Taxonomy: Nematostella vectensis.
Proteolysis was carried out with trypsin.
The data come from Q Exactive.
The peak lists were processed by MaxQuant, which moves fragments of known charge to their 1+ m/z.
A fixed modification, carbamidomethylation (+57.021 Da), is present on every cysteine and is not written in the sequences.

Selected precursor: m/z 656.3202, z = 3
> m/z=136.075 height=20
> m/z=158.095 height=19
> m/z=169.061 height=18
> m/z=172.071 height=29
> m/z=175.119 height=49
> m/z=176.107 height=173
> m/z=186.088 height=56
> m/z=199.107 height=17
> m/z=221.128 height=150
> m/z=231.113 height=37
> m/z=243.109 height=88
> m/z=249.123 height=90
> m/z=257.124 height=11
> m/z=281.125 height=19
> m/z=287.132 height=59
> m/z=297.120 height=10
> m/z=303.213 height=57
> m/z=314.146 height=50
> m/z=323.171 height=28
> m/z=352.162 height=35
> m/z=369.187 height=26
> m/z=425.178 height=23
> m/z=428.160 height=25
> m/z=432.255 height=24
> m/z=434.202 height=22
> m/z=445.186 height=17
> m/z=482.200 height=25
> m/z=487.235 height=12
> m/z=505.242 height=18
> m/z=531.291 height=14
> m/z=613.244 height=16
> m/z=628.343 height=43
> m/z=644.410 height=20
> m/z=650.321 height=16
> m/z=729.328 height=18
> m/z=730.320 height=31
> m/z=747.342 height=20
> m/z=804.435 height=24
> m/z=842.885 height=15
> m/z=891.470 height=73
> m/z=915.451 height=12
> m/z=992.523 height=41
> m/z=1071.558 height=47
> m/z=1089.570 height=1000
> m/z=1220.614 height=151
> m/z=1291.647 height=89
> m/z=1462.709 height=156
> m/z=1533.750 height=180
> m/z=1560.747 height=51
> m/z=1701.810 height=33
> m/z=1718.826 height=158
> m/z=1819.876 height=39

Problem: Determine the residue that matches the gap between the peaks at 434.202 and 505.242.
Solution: Subtraction gives 71.040, which matches the residue mass of alanine (A) (71.037).

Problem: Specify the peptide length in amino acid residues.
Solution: It has 18 residues.

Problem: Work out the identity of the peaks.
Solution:
y1: 175.12
y2: 303.21
y3: 432.26
y5: 644.41
y6: 804.44
y7: 891.47
y8: 992.52
y9: 1089.57
y10: 1220.61
y11: 1291.65
y13: 1462.71
y14: 1533.75
y16: 1718.83
y17: 1819.88
b2: 249.12
b4: 434.20
b5: 505.24
b8: 747.34
y1-NH3: 158.10
y9-H2O: 1071.56
y16-NH3: 1701.81
b2-H2O: 231.11
b5-H2O: 487.24
b8-H2O: 729.33
b8-NH3: 730.32
a2: 221.13
prec-H2O+++: 650.32
GN internal: 172.07
GQ internal: 186.09
PT internal: 199.11
AGN internal: 243.11
GQA internal: 257.12
TGQ internal: 287.13
GQAG internal: 314.15

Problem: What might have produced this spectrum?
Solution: FTGQAGNAMPTSCVLEKR, 99%